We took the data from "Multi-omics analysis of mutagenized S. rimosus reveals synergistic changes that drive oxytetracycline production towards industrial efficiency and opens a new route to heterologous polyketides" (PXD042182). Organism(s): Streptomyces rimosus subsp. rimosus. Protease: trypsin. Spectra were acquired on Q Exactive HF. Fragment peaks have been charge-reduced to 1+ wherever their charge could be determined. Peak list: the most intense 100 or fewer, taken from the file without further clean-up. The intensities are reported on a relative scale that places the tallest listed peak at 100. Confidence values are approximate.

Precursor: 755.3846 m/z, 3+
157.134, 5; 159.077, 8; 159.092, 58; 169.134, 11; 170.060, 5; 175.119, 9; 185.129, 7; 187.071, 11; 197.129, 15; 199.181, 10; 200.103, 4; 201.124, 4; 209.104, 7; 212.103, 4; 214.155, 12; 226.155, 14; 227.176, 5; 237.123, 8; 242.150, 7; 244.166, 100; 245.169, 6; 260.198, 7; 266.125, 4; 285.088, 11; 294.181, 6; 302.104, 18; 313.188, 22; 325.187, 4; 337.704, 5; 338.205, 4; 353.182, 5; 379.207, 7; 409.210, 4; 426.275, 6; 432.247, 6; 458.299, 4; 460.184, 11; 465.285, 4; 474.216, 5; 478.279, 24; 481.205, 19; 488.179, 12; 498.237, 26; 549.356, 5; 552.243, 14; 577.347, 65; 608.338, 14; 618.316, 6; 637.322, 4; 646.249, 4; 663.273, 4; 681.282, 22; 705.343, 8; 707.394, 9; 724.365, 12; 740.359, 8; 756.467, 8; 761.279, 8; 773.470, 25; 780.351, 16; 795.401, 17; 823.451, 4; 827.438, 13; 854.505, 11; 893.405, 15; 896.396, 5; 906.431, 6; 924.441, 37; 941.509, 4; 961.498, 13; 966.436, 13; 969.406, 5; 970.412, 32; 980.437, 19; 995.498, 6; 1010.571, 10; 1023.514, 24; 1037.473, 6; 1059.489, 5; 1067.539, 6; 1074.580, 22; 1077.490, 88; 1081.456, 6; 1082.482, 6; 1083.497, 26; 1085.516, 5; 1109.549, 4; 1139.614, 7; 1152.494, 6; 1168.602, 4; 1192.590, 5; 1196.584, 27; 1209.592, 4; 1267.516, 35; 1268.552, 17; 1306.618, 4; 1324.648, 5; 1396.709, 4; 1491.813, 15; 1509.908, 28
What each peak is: 432.25 y4; 618.32 y6; 705.34 y7; 893.41 y9; 980.44 y10; 1077.49 y11; 209.10 b2; 266.13 b3; 379.21 b4; 478.28 b5; 577.35 b6; 337.70 b7^2; 773.47 b8; 1074.58 b10; 201.12 y2-NH3; 1059.49 y11-H2O; 549.36 a6; 460.18 internal PSGMS; 498.24 internal PVWD; 159.09 Imm-W; 338.21 b7^2 13C
Call: AHGLVVPVWDLPSGMSADDVAK
Confidence in the match: 99%
Alternative assignments: none
Modified residues: none; Chemical formula: C101H158N26O31S; Share of listed intensity explained: 31%; Bond coverage: 14 of 21; Source protein: Preprotein translocase subunit SecA (SRIMR7_19080, A0ABY3Z1X5); Neutral mass: 2263.132 Da; Order not fixed by the main ion series: A1-H2, W9-D10, G14-M15, A17-D18, D19-K22